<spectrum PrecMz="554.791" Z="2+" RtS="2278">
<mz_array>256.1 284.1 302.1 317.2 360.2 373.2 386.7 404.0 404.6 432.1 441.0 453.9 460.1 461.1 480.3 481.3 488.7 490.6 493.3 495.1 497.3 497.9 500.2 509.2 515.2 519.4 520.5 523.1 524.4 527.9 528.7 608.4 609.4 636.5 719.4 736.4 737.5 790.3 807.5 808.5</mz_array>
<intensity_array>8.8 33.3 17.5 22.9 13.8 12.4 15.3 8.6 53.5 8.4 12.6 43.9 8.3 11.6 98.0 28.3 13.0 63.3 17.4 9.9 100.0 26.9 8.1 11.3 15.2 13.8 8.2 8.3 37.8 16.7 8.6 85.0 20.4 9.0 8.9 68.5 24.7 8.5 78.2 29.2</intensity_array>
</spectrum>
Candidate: DSVAQKYAAR 99%
Formula: C47H77N15O16; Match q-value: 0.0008; Protein match: Fatty acid synthase subunit alpha (fas2, Q10289); Observed mass: 1107.567 Da; Termini: one end was not made by the enzyme; Stretches of unproven order: A8-R10
Labelled peaks: {"b3-18": 284.1, "b3": 302.1, "y3": 317.2, "b4": 373.2, "y7(2+)": 404.6, "y8(2+)": 453.9, "y4": 480.3, "y4 M+1": 481.3, "y9(2+)": 497.3, "y5": 608.4, "y5 M+1": 609.4, "y6-17": 719.4, "y6": 736.4, "y6 M+1": 737.5, "y7": 807.5, "y7 M+1": 808.5}

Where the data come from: The sample is from Schizosaccharomyces pombe OY26. Conditions of this sample: strain: oy26; material: whole cell lysate; extract: in-gel digest with AspN. Digested with Asp-N. The fragmentation method was CID, and the measurements were made on LTQ Orbitrap Elite. Fragment tolerance: 0.5 m/z.